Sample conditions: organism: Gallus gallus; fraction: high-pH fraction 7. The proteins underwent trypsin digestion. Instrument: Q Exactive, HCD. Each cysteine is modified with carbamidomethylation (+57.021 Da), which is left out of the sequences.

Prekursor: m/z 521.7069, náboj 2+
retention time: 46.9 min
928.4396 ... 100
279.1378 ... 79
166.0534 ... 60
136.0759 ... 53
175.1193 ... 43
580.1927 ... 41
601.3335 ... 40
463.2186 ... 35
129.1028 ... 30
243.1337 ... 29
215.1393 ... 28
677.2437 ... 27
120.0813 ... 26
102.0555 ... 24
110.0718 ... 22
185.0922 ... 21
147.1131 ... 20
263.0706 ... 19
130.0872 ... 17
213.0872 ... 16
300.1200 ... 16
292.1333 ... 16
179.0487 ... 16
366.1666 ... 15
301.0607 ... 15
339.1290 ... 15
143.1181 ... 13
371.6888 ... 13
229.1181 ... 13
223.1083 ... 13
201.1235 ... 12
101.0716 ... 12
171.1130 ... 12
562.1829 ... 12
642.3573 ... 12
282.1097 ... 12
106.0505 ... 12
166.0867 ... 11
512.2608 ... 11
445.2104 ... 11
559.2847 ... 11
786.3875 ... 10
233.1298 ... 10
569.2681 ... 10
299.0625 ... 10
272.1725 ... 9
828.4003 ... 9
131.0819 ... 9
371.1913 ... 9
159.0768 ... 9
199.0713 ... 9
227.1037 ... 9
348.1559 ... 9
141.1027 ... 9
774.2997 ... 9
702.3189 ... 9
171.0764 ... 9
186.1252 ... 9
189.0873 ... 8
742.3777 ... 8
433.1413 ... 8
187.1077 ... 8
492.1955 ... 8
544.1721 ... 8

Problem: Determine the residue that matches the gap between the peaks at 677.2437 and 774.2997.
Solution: The difference is 97.0560, which corresponds to proline (P), residue mass 97.0528.

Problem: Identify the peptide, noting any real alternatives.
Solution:
- M[+15.9949]DSTEPPYS (confidence 99%)

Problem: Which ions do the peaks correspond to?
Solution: 106.0505 -> y1, 366.1666 -> y3, 463.2186 -> y4, 263.0706 -> b2, 580.1927 -> b5, 677.2437 -> b6, 774.2997 -> b7, 348.1559 -> y3-18, 445.2104 -> y4-18, 199.0713 -> b2-64, 433.1413 -> b4-18, 562.1829 -> b5-18, 102.0555 -> E immonium, 136.0759 -> Y immonium

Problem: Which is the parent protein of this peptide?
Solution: Elongation factor 1-alpha 2 (eEF1alpha2, P05303, Drosophila melanogaster), residues 155 to 163 (shared; other genes: 22).